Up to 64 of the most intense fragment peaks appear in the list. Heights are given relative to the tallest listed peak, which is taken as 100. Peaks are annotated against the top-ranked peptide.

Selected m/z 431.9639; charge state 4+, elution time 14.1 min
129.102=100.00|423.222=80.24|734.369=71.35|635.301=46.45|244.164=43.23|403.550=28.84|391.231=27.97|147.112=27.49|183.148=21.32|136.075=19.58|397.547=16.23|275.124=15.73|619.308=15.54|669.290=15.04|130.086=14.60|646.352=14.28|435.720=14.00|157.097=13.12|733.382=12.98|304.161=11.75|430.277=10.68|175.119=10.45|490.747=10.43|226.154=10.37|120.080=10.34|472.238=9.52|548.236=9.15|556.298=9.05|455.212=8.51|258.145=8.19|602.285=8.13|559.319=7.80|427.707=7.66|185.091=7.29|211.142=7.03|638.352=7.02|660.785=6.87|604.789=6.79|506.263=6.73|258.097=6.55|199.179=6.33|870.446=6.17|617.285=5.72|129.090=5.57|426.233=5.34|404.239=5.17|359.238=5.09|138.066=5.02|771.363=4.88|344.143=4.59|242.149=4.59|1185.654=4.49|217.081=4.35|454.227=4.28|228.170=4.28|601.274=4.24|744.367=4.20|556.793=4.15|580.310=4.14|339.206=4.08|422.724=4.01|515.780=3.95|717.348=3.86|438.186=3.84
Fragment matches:
147.112: y1 +K
515.780: y8^2
275.124: b2 +HH
138.066: b2^2
438.186: b3 +Y
548.236: b8^2
669.290: b10^2 +IE
129.102: y1-H2O
130.086: y1-NH3
258.145: y2-NH3
717.348: y11-NH3^2
660.785: b10-NH3^2
427.707: p-NH3^4
136.075: immonium Y
Suggested sequence: HHYEQDREIELQK
Estimated confidence: very high
PTMs: none
Elemental formula: C74H113N23O25
Calculated mass: 1723.8278 Da
Intensity explained: 27%
Organism: Caenorhabditis elegans
Neutral mass: 1723.826 Da
Stretches of unproven order: E4-Q5, D6-E8, I9-E10, L11-Q12

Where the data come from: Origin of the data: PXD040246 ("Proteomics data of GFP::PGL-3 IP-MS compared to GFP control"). Sample species: Caenorhabditis elegans. The sample: material: embryos; treatment: heat stress (26 °C); extract: GFP-Trap immunoprecipitation. Peptides were generated by digestion with trypsin. MS/MS on Orbitrap Exploris 480, fragmentation by HCD.